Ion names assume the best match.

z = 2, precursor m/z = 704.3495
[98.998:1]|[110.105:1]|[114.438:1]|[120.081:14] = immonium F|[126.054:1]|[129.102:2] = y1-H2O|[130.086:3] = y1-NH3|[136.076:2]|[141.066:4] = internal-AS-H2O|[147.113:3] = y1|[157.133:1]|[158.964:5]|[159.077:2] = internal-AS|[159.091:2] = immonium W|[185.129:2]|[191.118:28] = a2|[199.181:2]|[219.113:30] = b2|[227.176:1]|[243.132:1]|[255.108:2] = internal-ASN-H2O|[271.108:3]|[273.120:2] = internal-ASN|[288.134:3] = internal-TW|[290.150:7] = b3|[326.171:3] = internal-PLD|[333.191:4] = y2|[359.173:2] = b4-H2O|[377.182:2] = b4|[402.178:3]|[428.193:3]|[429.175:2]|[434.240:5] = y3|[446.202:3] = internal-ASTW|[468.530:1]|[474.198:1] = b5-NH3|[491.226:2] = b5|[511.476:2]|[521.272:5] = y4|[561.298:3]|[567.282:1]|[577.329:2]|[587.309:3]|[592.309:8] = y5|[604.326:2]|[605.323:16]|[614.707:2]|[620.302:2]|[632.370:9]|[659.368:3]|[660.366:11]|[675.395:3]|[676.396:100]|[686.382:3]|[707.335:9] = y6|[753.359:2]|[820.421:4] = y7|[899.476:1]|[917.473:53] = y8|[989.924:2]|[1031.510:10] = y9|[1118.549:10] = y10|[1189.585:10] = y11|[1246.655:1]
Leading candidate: AFASNPLDASTWK (confidence 99%)
Modified residues: none
Molecular formula: C64H94N16O20
Calculated mass: 1406.6830 Da
Mass error: +1.0 ppm
Explained intensity: 54%
Bonds covered: 11 of 12
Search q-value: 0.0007
Protein's organism: Candidatus Nitrosocaldus
Cleavage: one end was not made by the enzyme
Stretches of unproven order: A1-F2

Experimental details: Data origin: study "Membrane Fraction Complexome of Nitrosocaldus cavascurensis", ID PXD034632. Species of origin: Candidatus Nitrosocaldus cavascurensis. Proteolysis was carried out with trypsin. The experiment used Q Exactive HF as its mass spectrometer. Note that fragments of known charge are reported as if singly charged.